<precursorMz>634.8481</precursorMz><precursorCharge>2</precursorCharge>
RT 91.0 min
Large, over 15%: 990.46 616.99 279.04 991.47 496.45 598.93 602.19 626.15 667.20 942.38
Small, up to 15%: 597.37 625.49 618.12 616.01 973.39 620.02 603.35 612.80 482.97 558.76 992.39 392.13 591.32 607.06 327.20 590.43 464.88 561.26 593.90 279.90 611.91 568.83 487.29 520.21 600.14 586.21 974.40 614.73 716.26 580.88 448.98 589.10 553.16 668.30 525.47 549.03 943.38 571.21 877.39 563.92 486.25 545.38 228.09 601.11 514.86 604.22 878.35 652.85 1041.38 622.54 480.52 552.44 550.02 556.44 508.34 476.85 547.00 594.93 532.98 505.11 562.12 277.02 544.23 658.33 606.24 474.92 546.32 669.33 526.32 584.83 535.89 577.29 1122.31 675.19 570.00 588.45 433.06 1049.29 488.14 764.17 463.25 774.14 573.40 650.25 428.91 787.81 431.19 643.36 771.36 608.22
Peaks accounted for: 279.04 (y2+ +PY) | 392.13 (y3+ +I) | 602.19 (y5+ +PI) | 716.26 (y6+ +N) | 942.38 (y8+ +PE) | 1041.38 (y9+ +V) | 228.09 (b2+ +LN) | 327.20 (b3+ +V) | 553.16 (b5+ +PE) | 667.20 (b6+ +N) | 877.39 (b8+ +PI) | 990.46 (b9+ +I) | 650.25 (b6-NH3+) | 973.39 (b9-NH3+) | 625.49 (p-H2O++) | 603.35 (y5+ isotope) | 668.30 (b6+ isotope) | 943.38 (y8+ isotope) | 974.40 (b9-NH3+ isotope) | 991.47 (b9+ isotope)
Possible identities:
- LNVPENPIIPY (firm, 99%)
Mods: none
Calculated monoisotopic mass: 1267.6812 Da
Error: +0.3 ppm
Matched intensity: 43%
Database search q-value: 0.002
Species: Escherichia coli
Precursor neutral mass: 1267.682 Da
Termini: one end was not made by the enzyme
Residues whose order the peaks leave open: L1-N2, P4-E5, P7-I8, P10-Y11

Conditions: Source species: Escherichia coli. Recorded for this sample: method: C18 nanoLC, Orbitrap Fusion Lumos, positive mode, DDA CID. Enzymatic digestion was performed using trypsin. MS2 fragmentation method: CID. Low-resolution MS/MS; allow 0.5 m/z on fragment masses.